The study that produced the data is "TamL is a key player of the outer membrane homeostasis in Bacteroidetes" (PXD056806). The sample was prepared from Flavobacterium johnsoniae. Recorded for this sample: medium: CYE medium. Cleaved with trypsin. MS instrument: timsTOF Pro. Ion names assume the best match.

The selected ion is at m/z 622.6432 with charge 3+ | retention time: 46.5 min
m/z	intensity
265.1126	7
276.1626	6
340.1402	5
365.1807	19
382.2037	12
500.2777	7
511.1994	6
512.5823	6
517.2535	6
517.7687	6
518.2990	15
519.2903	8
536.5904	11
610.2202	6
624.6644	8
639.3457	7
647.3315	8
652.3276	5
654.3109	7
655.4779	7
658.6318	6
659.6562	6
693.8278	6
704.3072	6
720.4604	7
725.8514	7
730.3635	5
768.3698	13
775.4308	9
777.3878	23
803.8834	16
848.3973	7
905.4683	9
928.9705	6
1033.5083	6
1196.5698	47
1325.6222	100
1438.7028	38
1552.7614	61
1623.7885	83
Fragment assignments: 276.1626 is y2, 518.2990 is y4, 647.3315 is y5, 775.4308 is y6, 1033.5083 is y8, 517.2535 is y8++, 1196.5698 is y9, 1325.6222 is y10, 1438.7028 is y11, 1552.7614 is y12, 1623.7885 is y13, 500.2777 is y4-H2O, 654.3109 is y10-H2O++, 768.3698 is y12-NH3++, 803.8834 is y13-NH3++, 652.3276 is b6-H2O
Proposed peptides:
1. ELANLEYEEKEEITR (confident, 99%)
Modified residues: none; Chemical formula: C80H128N20O31; Monoisotopic mass: 1864.9054 Da; Backbone bonds with an ion: 10 of 14; Order taken from the database: E1-L2, E12-I13, T14-R15